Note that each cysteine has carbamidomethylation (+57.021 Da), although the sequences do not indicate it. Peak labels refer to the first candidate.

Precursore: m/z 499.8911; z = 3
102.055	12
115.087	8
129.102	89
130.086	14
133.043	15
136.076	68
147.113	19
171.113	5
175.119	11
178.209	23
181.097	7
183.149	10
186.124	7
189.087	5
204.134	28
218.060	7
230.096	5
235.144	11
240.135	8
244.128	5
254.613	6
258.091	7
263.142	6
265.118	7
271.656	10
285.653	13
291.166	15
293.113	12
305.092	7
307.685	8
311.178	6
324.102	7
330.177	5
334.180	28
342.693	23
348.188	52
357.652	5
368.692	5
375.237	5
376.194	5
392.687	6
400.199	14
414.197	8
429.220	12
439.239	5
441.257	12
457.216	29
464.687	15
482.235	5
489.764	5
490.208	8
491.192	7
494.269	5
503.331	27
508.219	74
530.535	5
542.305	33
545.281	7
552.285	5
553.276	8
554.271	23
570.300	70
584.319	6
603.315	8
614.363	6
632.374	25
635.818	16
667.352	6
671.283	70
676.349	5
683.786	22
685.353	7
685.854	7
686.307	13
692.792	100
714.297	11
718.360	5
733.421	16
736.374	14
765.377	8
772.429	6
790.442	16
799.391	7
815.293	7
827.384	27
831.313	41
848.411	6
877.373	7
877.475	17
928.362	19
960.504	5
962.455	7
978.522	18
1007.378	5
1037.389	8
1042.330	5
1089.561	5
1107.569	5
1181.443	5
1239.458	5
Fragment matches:
m/z 147.113: y1
m/z 204.134: y2
m/z 291.166: y3
m/z 348.188: y4
m/z 508.219: y5
m/z 254.613: y5(2+)
m/z 671.283: y6
m/z 831.313: y7
m/z 928.362: y8
m/z 464.687: y8(2+)
m/z 692.792: y12(2+)
m/z 171.113: b2
m/z 441.257: b4
m/z 570.300: b5
m/z 285.653: b5(2+)
m/z 667.352: b6
m/z 334.180: b6(2+)
m/z 827.384: b7
m/z 414.197: b7(2+)
m/z 129.102: y1-H2O
m/z 130.086: y1-NH3
m/z 186.124: y2-H2O
m/z 330.177: y4-H2O
m/z 490.208: y5-H2O
m/z 491.192: y5-NH3
m/z 683.786: y12-H2O(2+)
m/z 552.285: b5-H2O
m/z 553.276: b5-NH3
m/z 542.305: a5
m/z 799.391: a7
m/z 218.060: internal-CG
m/z 230.096: internal-PC-CO
m/z 258.091: internal-PC
m/z 305.092: internal-CGS
m/z 324.102: internal-CY
m/z 400.199: internal-RNE
m/z 457.216: internal-GRNE
m/z 102.055: immonium E
m/z 133.043: immonium C(cam)
m/z 136.076: immonium Y
Sequence: IGRNEPCYCGSGK [99%]
Mods: only the fixed ones; Chemical formula: C60H96N20O21S2; Matched intensity: 64%; Cleavages seen: 11 of 12; Observed mass: 1496.651 Da

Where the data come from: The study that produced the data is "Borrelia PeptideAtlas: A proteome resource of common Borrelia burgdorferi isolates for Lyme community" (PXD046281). Material from Borreliella burgdorferi was analysed. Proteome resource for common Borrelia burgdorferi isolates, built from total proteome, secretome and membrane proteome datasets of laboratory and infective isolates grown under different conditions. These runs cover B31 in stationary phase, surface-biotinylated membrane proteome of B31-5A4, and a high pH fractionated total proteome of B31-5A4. Sample conditions: run type: fraction series; strain: B31-5A4; extract: total proteome, high pH reversed-phase fractionation; fraction: fraction 1.